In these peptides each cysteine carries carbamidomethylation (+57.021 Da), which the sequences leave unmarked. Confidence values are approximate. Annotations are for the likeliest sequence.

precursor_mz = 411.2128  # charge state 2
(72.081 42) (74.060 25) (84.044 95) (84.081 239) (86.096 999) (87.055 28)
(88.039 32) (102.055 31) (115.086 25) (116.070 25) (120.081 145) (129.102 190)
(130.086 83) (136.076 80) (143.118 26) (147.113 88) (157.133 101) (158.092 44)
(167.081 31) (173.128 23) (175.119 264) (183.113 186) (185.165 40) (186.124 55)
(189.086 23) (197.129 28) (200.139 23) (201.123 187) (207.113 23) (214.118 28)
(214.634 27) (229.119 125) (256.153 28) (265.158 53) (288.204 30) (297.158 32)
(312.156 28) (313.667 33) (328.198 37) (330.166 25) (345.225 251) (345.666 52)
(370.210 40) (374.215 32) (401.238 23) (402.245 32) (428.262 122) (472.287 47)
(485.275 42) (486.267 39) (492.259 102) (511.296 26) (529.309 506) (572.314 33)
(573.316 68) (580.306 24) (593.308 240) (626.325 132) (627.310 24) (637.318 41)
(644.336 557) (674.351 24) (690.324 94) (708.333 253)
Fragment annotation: 175.119 = y1 +R | 288.204 = y2 +I | 345.225 = y3 +G | 492.259 = y4 +M[Oxidation] | 593.308 = y5 +T | 297.158 = y5^2+ | 708.333 = y6 +D | 229.119 = b2 +LD | 330.166 = b3 +T | 158.092 = y1-17 | 328.198 = y3-17 | 428.262 = y4-64 | 529.309 = y5-64 | 265.158 = y5-64^2+ | 644.336 = y6-64 | 690.324 = y6-18 | 345.666 = y6-18^2+ | 312.156 = b3-18 | 201.123 = a2 | 74.060 = immonium T | 86.096 = immonium L/I | 88.039 = immonium D
Ranking:
- LDTM[Oxidation]GIR (confidence 99%)
Precursor error: -0.3 ppm; Bond coverage: 6 of 6; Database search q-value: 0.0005; Protein: Lycopene epsilon cyclase (KIW84_013864, A0A9D5GYP2); Taxon: Pisum sativum; Precursor neutral mass: 820.411 Da

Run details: Source organism: Lathyrus oleraceus. Sample details: material: chloroplast membrane fraction; extract: sucrose gradient membrane fraction, in-gel tryptic digest. Protein cleavage by trypsin. Acquisition was done on Orbitrap Eclipse.